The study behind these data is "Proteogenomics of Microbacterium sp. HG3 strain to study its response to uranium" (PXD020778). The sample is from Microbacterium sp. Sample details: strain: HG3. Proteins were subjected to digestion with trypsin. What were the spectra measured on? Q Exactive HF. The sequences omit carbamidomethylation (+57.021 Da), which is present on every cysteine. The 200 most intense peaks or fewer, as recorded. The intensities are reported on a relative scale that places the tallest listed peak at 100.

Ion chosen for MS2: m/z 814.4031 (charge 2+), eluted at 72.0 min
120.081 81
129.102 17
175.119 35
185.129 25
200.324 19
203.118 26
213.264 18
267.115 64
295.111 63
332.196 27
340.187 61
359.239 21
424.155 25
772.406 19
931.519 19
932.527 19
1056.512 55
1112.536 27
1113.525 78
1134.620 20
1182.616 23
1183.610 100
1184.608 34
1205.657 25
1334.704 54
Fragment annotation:
y1 +R	175.119
y3 +AL	359.239
y9	931.519
b2 +M(+15.99)F	295.111
b3 +E	424.155
a2	267.115
Imm-F	120.081
y9 13C	932.527
Best hit: M(+15.99)FEATTTSGLVDALR
Confidence: 0.90
Modifications: oxidation on M1
Theoretical neutral mass: 1626.7923 Da
Precursor error: -0.4 ppm
Intensity explained: 34%
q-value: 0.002
Measured neutral mass: 1626.792 Da
Order taken from the database: M1-F2, A4-T6, T7-D12, A13-L14